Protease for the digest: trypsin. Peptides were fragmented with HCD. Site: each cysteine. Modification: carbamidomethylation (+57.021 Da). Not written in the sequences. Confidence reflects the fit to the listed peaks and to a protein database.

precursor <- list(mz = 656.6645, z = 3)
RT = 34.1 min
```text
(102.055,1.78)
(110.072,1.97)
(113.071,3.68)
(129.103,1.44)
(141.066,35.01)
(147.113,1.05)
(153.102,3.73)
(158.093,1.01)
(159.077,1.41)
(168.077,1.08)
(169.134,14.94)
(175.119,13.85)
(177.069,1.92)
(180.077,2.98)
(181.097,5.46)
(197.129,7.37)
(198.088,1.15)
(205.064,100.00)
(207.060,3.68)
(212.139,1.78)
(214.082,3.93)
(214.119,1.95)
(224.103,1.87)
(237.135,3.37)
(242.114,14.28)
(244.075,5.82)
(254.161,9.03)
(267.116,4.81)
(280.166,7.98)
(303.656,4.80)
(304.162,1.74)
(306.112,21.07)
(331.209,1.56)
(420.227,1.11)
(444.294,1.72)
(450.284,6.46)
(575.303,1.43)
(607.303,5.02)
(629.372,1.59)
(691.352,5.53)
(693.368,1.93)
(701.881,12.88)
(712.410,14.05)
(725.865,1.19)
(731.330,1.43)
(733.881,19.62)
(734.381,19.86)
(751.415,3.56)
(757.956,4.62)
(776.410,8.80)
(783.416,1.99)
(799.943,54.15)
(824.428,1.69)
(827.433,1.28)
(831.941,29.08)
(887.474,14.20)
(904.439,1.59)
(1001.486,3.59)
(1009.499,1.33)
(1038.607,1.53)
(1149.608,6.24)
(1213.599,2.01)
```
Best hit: M[+15.9949]GTPVPRPPQDM[+15.9949]GQIGVR
Match probability: 0.99
Close rivals: none
Theoretical neutral mass: 1966.9717 Da | Backbone bonds with an ion: 10 of 17 | Taxon: Homo sapiens
Fragment assignments: {"b2": 205.064, "y15-CH4SO^2": 799.943, "b2-CH4SO": 141.066, "y15^2": 831.941, "b3": 306.112, "y13^2 M+1": 734.381, "y13^2": 733.881, "int PV-CO": 169.134, "b3-CH4SO": 242.114, "y7-CH4SO": 712.410, "y1": 175.119, "y13-CH4SO^2": 701.881, "int PR": 254.161, "y7": 776.410, "int PV": 197.129, "int PVPR": 450.284, "y11-CH4SO": 1149.608, "int PRPPQD": 691.352, "y11^2": 607.303, "y9-H2O": 1001.486, "y14-CH4SO^2": 751.415, "y11": 1213.599, "y14^2": 783.416, "a2": 177.069, "y4": 444.294, "y6": 629.372, "y3": 331.209, "y11-CH4SO^2": 575.303, "int GT": 159.077, "y8-CH4SO": 827.433, "y1-NH3": 158.093}